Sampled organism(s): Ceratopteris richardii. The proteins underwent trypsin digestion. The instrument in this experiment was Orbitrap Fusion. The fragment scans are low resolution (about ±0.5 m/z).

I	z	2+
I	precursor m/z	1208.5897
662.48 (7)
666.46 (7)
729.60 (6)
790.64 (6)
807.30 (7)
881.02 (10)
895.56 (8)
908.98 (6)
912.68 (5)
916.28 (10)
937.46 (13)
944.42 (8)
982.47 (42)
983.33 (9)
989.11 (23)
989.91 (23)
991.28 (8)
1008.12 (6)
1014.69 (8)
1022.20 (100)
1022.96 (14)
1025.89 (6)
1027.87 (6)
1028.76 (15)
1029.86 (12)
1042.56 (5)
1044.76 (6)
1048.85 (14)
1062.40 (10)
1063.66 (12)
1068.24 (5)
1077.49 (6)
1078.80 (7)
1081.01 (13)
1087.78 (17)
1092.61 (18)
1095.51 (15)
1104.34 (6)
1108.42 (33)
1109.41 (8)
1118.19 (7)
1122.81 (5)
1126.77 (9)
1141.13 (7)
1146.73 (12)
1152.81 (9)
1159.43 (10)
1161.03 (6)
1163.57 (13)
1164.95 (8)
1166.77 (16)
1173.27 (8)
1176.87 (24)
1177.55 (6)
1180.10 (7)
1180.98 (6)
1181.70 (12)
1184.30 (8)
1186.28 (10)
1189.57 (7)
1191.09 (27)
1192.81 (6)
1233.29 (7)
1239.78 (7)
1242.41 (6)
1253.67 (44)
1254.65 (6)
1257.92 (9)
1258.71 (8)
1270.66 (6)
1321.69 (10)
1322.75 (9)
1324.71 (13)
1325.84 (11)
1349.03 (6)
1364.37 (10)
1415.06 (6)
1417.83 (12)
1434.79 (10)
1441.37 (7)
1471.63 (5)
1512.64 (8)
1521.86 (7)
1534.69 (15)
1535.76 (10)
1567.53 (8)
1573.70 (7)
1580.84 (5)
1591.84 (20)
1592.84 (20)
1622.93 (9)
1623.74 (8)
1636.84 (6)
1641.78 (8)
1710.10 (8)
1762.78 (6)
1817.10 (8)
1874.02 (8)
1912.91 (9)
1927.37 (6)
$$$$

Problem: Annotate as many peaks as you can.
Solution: 666.46 = y6; 807.30 = b9-H2O; 895.56 = y8; 908.98 = y18^2; 937.46 = y19^2; 982.47 = y9; 983.33 = y9 isotope; 1077.49 = y10-H2O; 1087.78 = y23^2; 1092.61 = b12; 1095.51 = y10; 1163.57 = b13; 1166.77 = y11; 1253.67 = y12; 1254.65 = y12 isotope; 1321.69 = b15; 1322.75 = b15 isotope; 1324.71 = y13; 1325.84 = y13 isotope; 1434.79 = b16; 1521.86 = b17; 1534.69 = y15; 1535.76 = y15 isotope; 1591.84 = y16; 1592.84 = y16 isotope; 1622.93 = b18; 1623.74 = b18 isotope; 1817.10 = y18; 1874.02 = y19

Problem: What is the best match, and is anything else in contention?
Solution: NQGGGEGPQGPLASAISTQFGSVEK
Assignment confidence: high, 99%